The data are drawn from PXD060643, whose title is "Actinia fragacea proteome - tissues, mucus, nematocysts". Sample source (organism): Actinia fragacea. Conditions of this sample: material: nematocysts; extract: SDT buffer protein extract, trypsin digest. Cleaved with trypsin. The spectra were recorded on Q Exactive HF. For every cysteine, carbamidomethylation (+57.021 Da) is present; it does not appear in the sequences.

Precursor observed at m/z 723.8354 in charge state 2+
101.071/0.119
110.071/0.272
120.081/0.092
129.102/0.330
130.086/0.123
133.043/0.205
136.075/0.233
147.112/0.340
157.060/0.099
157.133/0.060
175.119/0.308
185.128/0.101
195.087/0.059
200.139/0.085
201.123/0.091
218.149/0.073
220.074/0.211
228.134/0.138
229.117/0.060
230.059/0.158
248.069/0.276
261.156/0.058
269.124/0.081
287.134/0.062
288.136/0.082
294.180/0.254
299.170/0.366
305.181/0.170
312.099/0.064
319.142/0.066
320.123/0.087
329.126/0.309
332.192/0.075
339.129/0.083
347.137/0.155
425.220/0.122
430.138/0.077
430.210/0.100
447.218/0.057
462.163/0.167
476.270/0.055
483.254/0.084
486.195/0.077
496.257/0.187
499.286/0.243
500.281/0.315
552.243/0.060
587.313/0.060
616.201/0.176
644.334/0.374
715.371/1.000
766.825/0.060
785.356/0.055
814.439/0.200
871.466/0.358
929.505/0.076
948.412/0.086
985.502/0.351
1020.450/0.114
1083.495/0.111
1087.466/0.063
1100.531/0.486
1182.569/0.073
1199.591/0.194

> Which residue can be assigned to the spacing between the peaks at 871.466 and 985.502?
The residue mass of asparagine (N) is 114.043, which matches the gap of 114.036.

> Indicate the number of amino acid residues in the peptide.
Residue count: 14.

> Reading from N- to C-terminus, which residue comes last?
Arginine [R].

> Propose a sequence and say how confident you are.
CSVDNGVAGSPLDR (99%)

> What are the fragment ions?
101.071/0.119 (?)
110.071/0.272 (?)
120.081/0.092 (?)
129.102/0.330 (?)
130.086/0.123 (?)
133.043/0.205 (a1)
136.075/0.233 (?)
147.112/0.340 (?)
157.060/0.099 (?)
157.133/0.060 (?)
175.119/0.308 (y1)
185.128/0.101 (?)
195.087/0.059 (?)
200.139/0.085 (?)
201.123/0.091 (LD-CO internal)
218.149/0.073 (?)
220.074/0.211 (a2)
228.134/0.138 (GVA internal)
229.117/0.060 (LD internal)
230.059/0.158 (b2-H2O)
248.069/0.276 (b2)
261.156/0.058 (?)
269.124/0.081 (?)
287.134/0.062 (?)
288.136/0.082 (?)
294.180/0.254 (?)
299.170/0.366 (?)
305.181/0.170 (?)
312.099/0.064 (?)
319.142/0.066 (a3)
320.123/0.087 (?)
329.126/0.309 (b3-H2O)
332.192/0.075 (?)
339.129/0.083 (?)
347.137/0.155 (b3)
425.220/0.122 (?)
430.138/0.077 (?)
430.210/0.100 (?)
447.218/0.057 (?)
462.163/0.167 (b4)
476.270/0.055 (?)
483.254/0.084 (y4-NH3)
486.195/0.077 (?)
496.257/0.187 (?)
499.286/0.243 (?)
500.281/0.315 (y4)
552.243/0.060 (?)
587.313/0.060 (y5)
616.201/0.176 (b6-NH3)
644.334/0.374 (y6)
715.371/1.000 (y7)
766.825/0.060 (?)
785.356/0.055 (?)
814.439/0.200 (y8)
871.466/0.358 (y9)
929.505/0.076 (?)
948.412/0.086 (?)
985.502/0.351 (y10)
1020.450/0.114 (?)
1083.495/0.111 (y11-NH3)
1087.466/0.063 (?)
1100.531/0.486 (y11)
1182.569/0.073 (y12-NH3)
1199.591/0.194 (y12)